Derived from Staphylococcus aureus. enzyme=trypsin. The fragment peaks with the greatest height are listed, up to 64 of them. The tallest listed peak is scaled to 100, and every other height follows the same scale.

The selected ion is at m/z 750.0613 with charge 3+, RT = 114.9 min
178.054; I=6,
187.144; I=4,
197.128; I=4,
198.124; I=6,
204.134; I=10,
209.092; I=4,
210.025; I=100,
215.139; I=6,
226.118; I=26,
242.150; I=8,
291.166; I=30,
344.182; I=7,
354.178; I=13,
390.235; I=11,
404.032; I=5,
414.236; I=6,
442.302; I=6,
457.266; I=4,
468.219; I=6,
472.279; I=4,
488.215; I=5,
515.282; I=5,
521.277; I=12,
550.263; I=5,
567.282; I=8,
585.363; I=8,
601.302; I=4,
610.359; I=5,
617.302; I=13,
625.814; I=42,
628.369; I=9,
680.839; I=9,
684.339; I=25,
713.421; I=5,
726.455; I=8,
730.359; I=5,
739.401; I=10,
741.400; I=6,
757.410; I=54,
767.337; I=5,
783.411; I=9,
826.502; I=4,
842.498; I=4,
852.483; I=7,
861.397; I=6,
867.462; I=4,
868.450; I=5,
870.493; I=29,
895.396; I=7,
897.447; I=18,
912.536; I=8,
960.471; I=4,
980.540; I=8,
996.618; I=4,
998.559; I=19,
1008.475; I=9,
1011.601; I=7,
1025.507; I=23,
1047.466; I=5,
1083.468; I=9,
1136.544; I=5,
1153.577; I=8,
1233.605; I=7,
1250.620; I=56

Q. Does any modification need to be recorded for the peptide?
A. Modifications to report: none.

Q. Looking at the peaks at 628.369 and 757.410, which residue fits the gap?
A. With a residue mass of 129.043, glutamate (E) matches the gap of 129.041.

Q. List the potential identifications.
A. GDLKTLEIQPQQNVYMVSGK
How sure: confident, 99%

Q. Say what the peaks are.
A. y2 at 204.134 | y3 at 291.166 | y4 at 390.235 | y5 at 521.277 | y6 at 684.339 | y7 at 783.411 | y8 at 897.447 | y9 at 1025.507 | y10 at 1153.577 | y11 at 1250.620 | y11(2+) at 625.814 | b4 at 414.236 | b5 at 515.282 | b6 at 628.369 | b7 at 757.410 | b8 at 870.493 | b9 at 998.559 | y9-17 at 1008.475 | y10-17 at 1136.544 | y11-17 at 1233.605 | y11-17(2+) at 617.302 | y12-18(2+) at 680.839 | b6-18 at 610.359 | b7-18 at 739.401 | b8-18 at 852.483 | b9-18 at 980.540 | a8 at 842.498 | internal TL-28 at 187.144 | internal TL-18 at 197.128 | internal QP-28 at 198.124 | internal TL at 215.139 | internal QP at 226.118 | internal IQ at 242.150 | internal TLE at 344.182 | internal QPQ at 354.178 | internal TLEI at 457.266 | internal PQQN at 468.219 | internal KTLE at 472.279

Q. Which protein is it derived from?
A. ATP-dependent zinc metalloprotease FtsH (ftsH, A0A0E7WS66), residues 47 to 66; it is shared, with other genes numbering 2.

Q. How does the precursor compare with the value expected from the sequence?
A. The expected m/z is 750.0596, making the error +2.3 ppm.

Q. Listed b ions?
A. b4, b5, b6, b7, b8 and b9.